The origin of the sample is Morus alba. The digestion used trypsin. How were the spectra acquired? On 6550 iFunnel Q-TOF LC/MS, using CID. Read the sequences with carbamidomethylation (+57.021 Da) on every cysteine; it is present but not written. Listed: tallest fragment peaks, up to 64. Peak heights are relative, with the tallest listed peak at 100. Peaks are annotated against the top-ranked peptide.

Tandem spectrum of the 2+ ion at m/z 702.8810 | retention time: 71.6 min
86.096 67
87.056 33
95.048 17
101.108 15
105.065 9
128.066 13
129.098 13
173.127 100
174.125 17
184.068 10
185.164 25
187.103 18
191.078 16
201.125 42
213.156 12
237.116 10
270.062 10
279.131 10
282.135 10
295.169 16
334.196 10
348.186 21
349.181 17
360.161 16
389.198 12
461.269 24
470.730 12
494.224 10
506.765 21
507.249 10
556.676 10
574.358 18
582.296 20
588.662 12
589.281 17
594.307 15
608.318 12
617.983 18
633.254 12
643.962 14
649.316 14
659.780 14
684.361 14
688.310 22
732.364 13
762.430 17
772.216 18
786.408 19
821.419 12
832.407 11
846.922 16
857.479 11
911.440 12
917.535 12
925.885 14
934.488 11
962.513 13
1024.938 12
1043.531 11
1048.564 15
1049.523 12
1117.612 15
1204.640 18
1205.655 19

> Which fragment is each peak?
  348.186 y3 +SNK
  461.269 y4 +L
  574.358 y5 +I
  917.535 y8 +TIE
  1117.612 y10 +AE
  1204.640 y11 +S
  201.125 b2 +SI
  589.281 b6
  594.307 y11-17^2
  684.361 b7-18
  173.127 a2
  86.096 immonium L/I
  87.056 immonium N
  101.108 immonium K

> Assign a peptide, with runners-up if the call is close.
SISAETIEILSNK 0.99

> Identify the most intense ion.
mz=173.127; ion=a2; description=the first 2 residues (SI), charge 1+, minus CO

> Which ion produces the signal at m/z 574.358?
m/z 574.358 is labelled y5, which refers to the last 5 residues (ILSNK), charge 1+.